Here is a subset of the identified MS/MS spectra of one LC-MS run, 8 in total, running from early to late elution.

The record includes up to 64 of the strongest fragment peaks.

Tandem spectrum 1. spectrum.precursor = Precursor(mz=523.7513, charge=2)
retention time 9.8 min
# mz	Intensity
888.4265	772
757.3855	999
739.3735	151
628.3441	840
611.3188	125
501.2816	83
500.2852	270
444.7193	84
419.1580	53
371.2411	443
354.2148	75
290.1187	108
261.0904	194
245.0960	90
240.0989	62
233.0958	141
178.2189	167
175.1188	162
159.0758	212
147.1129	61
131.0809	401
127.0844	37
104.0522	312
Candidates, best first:
1. SAMEQEPVR, very high, 99%
Theoretical neutral mass: 1045.4862 Da; Bonds covered: 6 of 8; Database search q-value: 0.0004; Order not fixed by the main ion series: S1-A2, P7-V8
Fragment matches: {"y1": 175.1188, "y3": 371.2411, "y4": 500.2852, "y5": 628.3441, "y6": 757.3855, "y7": 888.4265, "y7²⁺": 444.7193, "b2": 159.0758, "b3": 290.1187, "b4": 419.1580, "y3-NH3": 354.2148, "y5-NH3": 611.3188, "y6-H2O": 739.3735, "a2": 131.0809, "internal-ME-CO": 233.0958, "internal-ME": 261.0904, "immonium M": 104.0522}

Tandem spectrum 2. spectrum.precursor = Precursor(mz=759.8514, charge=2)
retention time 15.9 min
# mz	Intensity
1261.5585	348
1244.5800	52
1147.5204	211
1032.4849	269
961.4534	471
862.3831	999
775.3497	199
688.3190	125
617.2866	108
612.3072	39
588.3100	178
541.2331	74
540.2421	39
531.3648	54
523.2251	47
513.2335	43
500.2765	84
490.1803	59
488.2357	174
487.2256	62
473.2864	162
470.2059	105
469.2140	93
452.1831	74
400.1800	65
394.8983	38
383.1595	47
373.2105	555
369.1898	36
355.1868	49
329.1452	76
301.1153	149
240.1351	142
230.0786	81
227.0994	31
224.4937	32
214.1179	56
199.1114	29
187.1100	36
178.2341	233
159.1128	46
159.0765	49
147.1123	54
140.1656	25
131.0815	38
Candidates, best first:
1. ASVNDAVSSAEDPEK, very high, 99%
Theoretical neutral mass: 1517.6845 Da; Bonds covered: 12 of 14; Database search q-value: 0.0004; Order not fixed by the main ion series: A1-S2, P13-E14
Fragment matches: {"y1": 147.1123, "y3": 373.2105, "y4": 488.2357, "y5": 617.2866, "y6": 688.3190, "y7": 775.3497, "y8": 862.3831, "y9": 961.4534, "y10": 1032.4849, "y11": 1147.5204, "y12": 1261.5585, "b2": 159.0765, "b3-H2O": 240.1351, "b6-H2O": 540.2421, "b6-NH3": 541.2331, "a2": 131.0815, "internal-SV-CO": 159.1128, "internal-SV": 187.1100, "internal-VN": 214.1179, "internal-ND": 230.0786, "internal-NDA": 301.1153, "internal-VND": 329.1452}

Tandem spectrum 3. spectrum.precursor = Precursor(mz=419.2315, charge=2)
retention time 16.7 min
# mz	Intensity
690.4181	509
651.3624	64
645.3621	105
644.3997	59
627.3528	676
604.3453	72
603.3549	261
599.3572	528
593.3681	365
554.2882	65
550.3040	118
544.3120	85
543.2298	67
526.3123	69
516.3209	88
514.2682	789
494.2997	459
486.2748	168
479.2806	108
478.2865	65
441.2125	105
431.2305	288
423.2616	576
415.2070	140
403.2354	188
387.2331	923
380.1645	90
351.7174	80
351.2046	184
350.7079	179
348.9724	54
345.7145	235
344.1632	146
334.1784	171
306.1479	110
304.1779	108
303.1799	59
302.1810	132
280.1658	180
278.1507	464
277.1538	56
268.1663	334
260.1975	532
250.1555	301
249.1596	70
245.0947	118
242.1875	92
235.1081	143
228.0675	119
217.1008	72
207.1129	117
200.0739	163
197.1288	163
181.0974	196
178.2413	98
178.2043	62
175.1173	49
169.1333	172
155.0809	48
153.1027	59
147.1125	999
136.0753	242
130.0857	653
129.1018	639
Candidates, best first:
1. M(+15.99)PVAYLK, very high, 99%
Theoretical neutral mass: 836.4466 Da; Bonds covered: 6 of 6; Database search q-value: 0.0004; Order not fixed by the main ion series: none
Fragment matches: {"y1": 147.1125, "y2": 260.1975, "y3": 423.2616, "y4": 494.2997, "y5": 593.3681, "y6": 690.4181, "y6²⁺": 345.7145, "b2": 245.0947, "b3": 344.1632, "b4": 415.2070, "y1-H2O": 129.1018, "y1-NH3": 130.0857, "y2-H2O": 242.1875, "b2-CH4SO": 181.0974, "b3-CH4SO": 280.1658, "b4-CH4SO": 351.2046, "b5-CH4SO": 514.2682, "b6-CH4SO": 627.3528, "a2": 217.1008, "parent-CH4SO²⁺": 387.2331, "internal-PVA": 268.1663, "internal-VAY": 334.1784, "internal-PVAY": 431.2305, "internal-PVAYL": 544.3120, "immonium Y": 136.0753}

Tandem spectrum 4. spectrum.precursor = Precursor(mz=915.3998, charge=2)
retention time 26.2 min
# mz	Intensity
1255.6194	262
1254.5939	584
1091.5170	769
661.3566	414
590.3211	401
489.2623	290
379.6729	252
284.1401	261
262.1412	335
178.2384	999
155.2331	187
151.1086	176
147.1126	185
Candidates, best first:
1. GMGGGSEYSDEVATNIDK, high, 90%
Theoretical neutral mass: 1828.7785 Da; Bonds covered: 7 of 17; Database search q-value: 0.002; Order not fixed by the main ion series: G1-E7, S9-V12, N15-I16
Fragment matches: {"y1": 147.1126, "y2": 262.1412, "y4": 489.2623, "y5": 590.3211, "y6": 661.3566, "y10": 1091.5170, "y11": 1254.5939}

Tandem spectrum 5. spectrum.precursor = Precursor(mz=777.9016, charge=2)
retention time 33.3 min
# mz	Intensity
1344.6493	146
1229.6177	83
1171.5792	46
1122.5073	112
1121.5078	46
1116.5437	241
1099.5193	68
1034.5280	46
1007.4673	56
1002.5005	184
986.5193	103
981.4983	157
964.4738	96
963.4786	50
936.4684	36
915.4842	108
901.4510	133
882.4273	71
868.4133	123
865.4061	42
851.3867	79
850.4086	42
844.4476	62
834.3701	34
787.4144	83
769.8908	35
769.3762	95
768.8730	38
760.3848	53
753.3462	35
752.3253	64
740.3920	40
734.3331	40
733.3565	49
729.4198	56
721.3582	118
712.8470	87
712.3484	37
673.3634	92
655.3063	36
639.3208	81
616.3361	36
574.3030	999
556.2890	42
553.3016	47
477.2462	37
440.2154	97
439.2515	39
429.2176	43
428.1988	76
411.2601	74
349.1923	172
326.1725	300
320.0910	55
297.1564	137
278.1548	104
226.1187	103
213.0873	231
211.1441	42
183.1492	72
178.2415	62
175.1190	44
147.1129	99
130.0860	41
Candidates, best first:
1. LPDLNTNNVPQAMK, very high, 99%
Theoretical neutral mass: 1553.7872 Da; Bonds covered: 13 of 13; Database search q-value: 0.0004; Order not fixed by the main ion series: none
Fragment matches: {"y1": 147.1129, "y2": 278.1548, "y3": 349.1923, "y4": 477.2462, "y5": 574.3030, "y6": 673.3634, "y7": 787.4144, "y8": 901.4510, "y9": 1002.5005, "y10": 1116.5437, "y11": 1229.6177, "y12": 1344.6493, "y13²⁺": 721.3582, "b2": 211.1441, "b3": 326.1725, "b4": 439.2515, "b5": 553.3016, "b8": 882.4273, "b9": 981.4983, "y1-NH3": 130.0860, "y10-NH3": 1099.5193, "y13-H2O²⁺": 712.3484, "y13-NH3²⁺": 712.8470, "b8-NH3": 865.4061, "b9-H2O": 963.4786, "b9-NH3": 964.4738, "a2": 183.1492, "a4": 411.2601, "parent-NH3²⁺": 769.3762, "internal-PD": 213.0873, "internal-PQ": 226.1187, "internal-PQA": 297.1564, "internal-PQAM": 428.1988, "internal-PDLN": 440.2154, "internal-PDLNTN": 655.3063}

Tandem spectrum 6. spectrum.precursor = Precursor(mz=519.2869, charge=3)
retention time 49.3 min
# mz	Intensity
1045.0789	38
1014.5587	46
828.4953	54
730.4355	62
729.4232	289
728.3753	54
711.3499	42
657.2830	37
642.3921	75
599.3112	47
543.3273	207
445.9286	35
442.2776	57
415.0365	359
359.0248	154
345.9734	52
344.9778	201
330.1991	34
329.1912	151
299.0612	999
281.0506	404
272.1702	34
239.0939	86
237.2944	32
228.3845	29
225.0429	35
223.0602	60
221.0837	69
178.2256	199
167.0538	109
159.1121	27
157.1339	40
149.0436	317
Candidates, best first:
1. GVNSLADAVSVTLGPR, very high, 99%
Theoretical neutral mass: 1554.8366 Da; Bonds covered: 8 of 15; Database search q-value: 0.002; Order not fixed by the main ion series: G1-A6, D7-A8, P15-R16
Fragment matches: {"y2": 272.1702, "y3": 329.1912, "y4": 442.2776, "y5": 543.3273, "y6": 642.3921, "y7": 729.4232, "y8": 828.4953, "y10": 1014.5587}

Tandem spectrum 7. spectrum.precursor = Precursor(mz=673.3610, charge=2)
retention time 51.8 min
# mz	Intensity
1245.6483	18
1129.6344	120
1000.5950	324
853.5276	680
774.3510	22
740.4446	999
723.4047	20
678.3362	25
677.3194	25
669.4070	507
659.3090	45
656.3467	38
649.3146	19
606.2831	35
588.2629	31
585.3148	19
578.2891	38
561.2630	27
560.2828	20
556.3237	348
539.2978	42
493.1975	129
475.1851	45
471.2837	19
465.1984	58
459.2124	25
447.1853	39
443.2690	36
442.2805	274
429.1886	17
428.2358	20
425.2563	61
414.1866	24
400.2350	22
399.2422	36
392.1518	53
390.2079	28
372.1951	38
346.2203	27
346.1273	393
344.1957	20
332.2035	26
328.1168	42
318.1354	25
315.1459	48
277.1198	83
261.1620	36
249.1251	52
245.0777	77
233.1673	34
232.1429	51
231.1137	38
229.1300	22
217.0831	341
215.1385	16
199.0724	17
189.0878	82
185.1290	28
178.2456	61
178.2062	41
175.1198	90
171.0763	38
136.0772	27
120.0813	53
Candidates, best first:
1. TDEFLALNPLGR, very high, 99%
Theoretical neutral mass: 1344.7038 Da; Bonds covered: 9 of 11; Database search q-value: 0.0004; Order not fixed by the main ion series: T1-D2, P9-L10
Fragment matches: {"y1": 175.1198, "y2": 232.1429, "y4": 442.2805, "y5": 556.3237, "y6": 669.4070, "y7": 740.4446, "y8": 853.5276, "y9": 1000.5950, "y10": 1129.6344, "b2": 217.0831, "b3": 346.1273, "b4": 493.1975, "b5": 606.2831, "b6": 677.3194, "y4-NH3": 425.2563, "y5-NH3": 539.2978, "b2-H2O": 199.0724, "b3-H2O": 328.1168, "b4-H2O": 475.1851, "b5-H2O": 588.2629, "b6-H2O": 659.3090, "a2": 189.0878, "a3": 318.1354, "a4": 465.1984, "a5": 578.2891, "internal-LA": 185.1290, "internal-FL-CO": 233.1673, "internal-DE": 245.0777, "internal-EF-CO": 249.1251, "internal-FL": 261.1620, "internal-EF": 277.1198, "internal-EFL-H2O": 372.1951, "internal-EFL": 390.2079, "immonium F": 120.0813}

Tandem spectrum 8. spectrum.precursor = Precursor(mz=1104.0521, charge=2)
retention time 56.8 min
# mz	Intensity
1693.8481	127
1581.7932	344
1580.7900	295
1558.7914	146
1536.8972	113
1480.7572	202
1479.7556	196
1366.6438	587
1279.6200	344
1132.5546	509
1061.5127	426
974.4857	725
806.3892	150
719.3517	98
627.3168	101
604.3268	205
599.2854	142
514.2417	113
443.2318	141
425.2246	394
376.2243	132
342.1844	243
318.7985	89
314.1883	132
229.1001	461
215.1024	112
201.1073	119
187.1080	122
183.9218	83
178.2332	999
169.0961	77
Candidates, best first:
1. DVAPMITLSFASPASDLDGTAK, very high, 99%
Theoretical neutral mass: 2206.0828 Da; Bonds covered: 13 of 21; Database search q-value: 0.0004; Order not fixed by the main ion series: D1-V2, A3-M5, P13-A14, L17-D18, G19-K22
Fragment matches: {"y4": 376.2243, "y6": 604.3268, "y7": 719.3517, "y8": 806.3892, "y10": 974.4857, "y11": 1061.5127, "y12": 1132.5546, "y13": 1279.6200, "y14": 1366.6438, "y15": 1479.7556, "y16": 1580.7900, "y17": 1693.8481, "b2": 215.1024, "b5": 514.2417, "b6": 627.3168, "a2": 187.1080, "internal-AP": 169.0961, "internal-PM-CO": 201.1073, "internal-PM": 229.1001, "internal-PMI": 342.1844, "internal-PMIT": 443.2318, "y15 M+1": 1480.7572, "y16 M+1": 1581.7932}

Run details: Organism of origin: Pyropia haitanensis. Conditions of this sample: material: thalli; treatment: hydrated (control). Protease for the digest: trypsin. Run on Orbitrap Fusion Lumos, fragmented with HCD.